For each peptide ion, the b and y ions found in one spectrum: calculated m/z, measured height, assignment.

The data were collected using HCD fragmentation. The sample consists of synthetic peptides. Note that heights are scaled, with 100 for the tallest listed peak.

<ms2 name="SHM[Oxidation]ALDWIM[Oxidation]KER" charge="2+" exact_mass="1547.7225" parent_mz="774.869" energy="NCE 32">
<masses>175.119 225.098 304.162 372.134 432.257 443.171 556.255 579.292 662.823 671.282 692.376 731.352 857.361 878.455 993.482 1106.566 1177.603 1324.639</masses>
<heights>17.7 100.0 4.8 21.0 6.5 16.1 8.1 9.7 8.1 11.3 8.1 8.1 3.2 21.0 21.0 12.9 22.6 9.7</heights>
<assignment>"y1" "b2" "y2" "b3" "y3" "b4" "b5" "y4" "y10++" "b6" "y5" "y11++" "b7" "y6" "y7" "y8" "y9" "y10"</assignment>
</ms2>

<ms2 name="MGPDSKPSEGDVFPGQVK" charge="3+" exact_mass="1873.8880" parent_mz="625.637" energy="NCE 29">
<masses>147.113 189.069 216.134 246.181 264.661 286.122 338.195 401.149 431.261 488.181 528.314 551.229 600.764 616.276 630.317 674.298 675.382 694.364 713.329 737.880 774.451 795.394 843.920 872.431 929.403 946.499 986.425 1075.542 1101.452 1162.574 1200.520 1259.627 1347.589</masses>
<heights>5.0 11.0 5.0 4.0 18.0 2.0 10.0 3.0 7.0 2.0 100.0 19.0 5.0 6.0 9.0 1.0 45.0 5.0 2.0 18.0 11.0 14.0 27.0 65.0 3.0 7.0 2.0 2.0 13.0 2.0 8.0 24.0 3.0</heights>
<assignment>"y1" "b2" "y4++" "y2" "y5++" "b3" "y6++" "b4" "y4" "b5" "y5" "b11++" "b12++" "b6" "y12++" "b13++" "y6" "y13++" "b7" "y14++" "y7" "y15++" "y16++" "y17++" "b9" "y9" "b10" "y10" "b11" "y11" "b12" "y12" "b13"</assignment>
</ms2>

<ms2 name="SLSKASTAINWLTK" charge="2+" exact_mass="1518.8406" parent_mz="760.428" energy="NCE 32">
<masses>147.113 201.123 248.160 288.155 361.245 416.250 487.287 547.324 574.320 580.309 616.854 660.370 661.367 746.404 774.451 845.488 859.488 946.536 973.531 1033.568 1104.605 1159.611 1232.700 1319.732</masses>
<heights>20.0 24.0 36.0 8.0 20.0 8.0 28.0 12.0 4.0 4.0 32.0 40.0 24.0 12.0 20.0 24.0 16.0 28.0 24.0 88.0 100.0 4.0 12.0 16.0</heights>
<assignment>"y1" "b2" "y2" "b3" "y3" "b4" "b5" "y4" "b6" "b11++" "y11++" "y12++" "y5" "b8" "y6" "y7" "b9" "y8" "b10" "y9" "y10" "b11" "y11" "y12"</assignment>
</ms2>

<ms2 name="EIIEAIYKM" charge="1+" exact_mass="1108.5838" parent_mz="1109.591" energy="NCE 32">
<masses>243.134 278.153 356.218 441.217 485.261 554.301 556.298 625.338 669.382 754.380</masses>
<heights>40.0 19.0 18.0 24.0 35.0 9.0 100.0 11.0 20.0 4.0</heights>
<assignment>"b2" "y2" "b3" "y3" "b4" "y4" "b5" "y5" "b6" "y6"</assignment>
</ms2>

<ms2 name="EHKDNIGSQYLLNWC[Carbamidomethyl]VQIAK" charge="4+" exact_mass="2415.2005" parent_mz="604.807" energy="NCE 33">
<masses>147.113 218.150 267.109 331.234 359.699 395.204 441.209 452.739 459.293 505.239 558.361 586.770 624.274 643.312 699.854 718.392 737.358 756.876 757.372 794.379 881.411 904.471 1009.470 1018.514 1131.598 1172.533</masses>
<heights>28.4 41.1 24.2 31.6 8.4 2.1 5.3 11.6 37.9 47.4 72.6 61.0 9.5 40.0 13.7 100.0 13.7 8.4 9.5 7.4 3.2 53.7 13.7 54.7 15.8 9.5</heights>
<assignment>"y1" "y2" "b2" "y3" "y6++" "b3" "b8++" "y7++" "y4" "b9++" "y5" "b10++" "b5" "b11++" "b12++" "y6" "b6" "b13++" "b19+++" "b7" "b8" "y7" "b9" "y8" "y9" "b10"</assignment>
</ms2>